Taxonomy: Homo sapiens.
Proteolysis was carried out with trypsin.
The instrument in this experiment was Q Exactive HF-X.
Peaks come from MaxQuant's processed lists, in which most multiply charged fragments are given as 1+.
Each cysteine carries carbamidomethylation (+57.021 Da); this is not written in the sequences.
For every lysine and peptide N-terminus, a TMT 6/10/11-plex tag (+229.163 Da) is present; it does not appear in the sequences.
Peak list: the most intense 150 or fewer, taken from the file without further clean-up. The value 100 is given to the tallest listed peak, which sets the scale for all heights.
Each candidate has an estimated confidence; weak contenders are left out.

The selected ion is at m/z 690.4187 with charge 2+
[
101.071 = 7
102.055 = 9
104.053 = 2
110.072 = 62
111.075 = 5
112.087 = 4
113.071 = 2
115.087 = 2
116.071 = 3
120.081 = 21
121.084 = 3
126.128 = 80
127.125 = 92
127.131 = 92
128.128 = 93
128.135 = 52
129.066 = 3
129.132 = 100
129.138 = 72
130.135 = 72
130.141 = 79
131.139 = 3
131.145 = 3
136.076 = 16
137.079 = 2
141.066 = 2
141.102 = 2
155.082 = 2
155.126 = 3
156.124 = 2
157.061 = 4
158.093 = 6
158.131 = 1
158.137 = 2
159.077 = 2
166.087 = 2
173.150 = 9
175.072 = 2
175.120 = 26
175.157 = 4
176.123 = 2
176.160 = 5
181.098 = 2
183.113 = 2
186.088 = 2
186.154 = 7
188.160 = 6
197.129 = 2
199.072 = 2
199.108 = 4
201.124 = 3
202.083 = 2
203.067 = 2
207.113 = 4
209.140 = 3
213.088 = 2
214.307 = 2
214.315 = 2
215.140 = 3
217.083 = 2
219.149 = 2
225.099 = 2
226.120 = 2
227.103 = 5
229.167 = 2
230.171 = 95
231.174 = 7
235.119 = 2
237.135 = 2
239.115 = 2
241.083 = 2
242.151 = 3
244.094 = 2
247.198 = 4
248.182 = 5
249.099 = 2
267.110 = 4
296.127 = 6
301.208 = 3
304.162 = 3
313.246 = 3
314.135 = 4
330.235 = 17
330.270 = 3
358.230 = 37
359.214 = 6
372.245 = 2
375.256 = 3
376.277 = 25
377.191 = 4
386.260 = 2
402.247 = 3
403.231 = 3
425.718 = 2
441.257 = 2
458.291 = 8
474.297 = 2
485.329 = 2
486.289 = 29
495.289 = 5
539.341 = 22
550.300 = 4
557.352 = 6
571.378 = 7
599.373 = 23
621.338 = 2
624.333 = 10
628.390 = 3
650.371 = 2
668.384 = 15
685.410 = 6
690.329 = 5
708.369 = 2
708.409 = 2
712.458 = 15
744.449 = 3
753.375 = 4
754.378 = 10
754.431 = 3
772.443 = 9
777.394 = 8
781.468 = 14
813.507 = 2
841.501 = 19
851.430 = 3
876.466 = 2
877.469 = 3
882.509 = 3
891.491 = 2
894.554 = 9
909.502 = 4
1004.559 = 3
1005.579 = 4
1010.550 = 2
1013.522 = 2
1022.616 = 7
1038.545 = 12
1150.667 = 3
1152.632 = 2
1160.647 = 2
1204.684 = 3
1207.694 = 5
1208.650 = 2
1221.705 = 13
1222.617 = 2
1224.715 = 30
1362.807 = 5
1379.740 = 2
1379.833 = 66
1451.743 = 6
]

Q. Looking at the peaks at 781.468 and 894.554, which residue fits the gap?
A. The step is 113.086; leucine or isoleucine (L/I) has residue mass 113.084 and matches it.

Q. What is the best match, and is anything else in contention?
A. QQLLEYK
Conf.: 99%

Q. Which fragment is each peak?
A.
- 101.071: Q immonium
- 102.055: E immonium
- 126.128: tag reporter
- 127.125: tag reporter
- 127.131: tag reporter
- 128.128: tag reporter
- 128.135: tag reporter
- 129.132: tag reporter
- 129.138: tag reporter
- 130.135: tag reporter
- 130.141: tag reporter
- 131.139: tag reporter
- 131.145: tag reporter
- 136.076: Y immonium
- 137.079: Y immonium isotope
- 230.171: intact tag
- 231.174: intact tag isotope
- 330.235: a1
- 358.230: b1
- 376.277: y1
- 458.291: a2
- 486.289: b2
- 539.341: y2
- 571.378: a3
- 599.373: b3
- 650.371: y3-H2O
- 668.384: y3
- 712.458: b4
- 781.468: y4
- 813.507: a5
- 841.501: b5
- 894.554: y5
- 1004.559: b6
- 1005.579: y6-NH3
- 1022.616: y6
- 1379.833: precursor

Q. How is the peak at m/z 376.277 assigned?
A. m/z 376.277 = y1; the last residue (K), charge 1+.

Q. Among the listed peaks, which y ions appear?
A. y1, y2, y3, y4, y5 and y6.

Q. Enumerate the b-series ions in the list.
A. b1, b2, b3, b4, b5 and b6.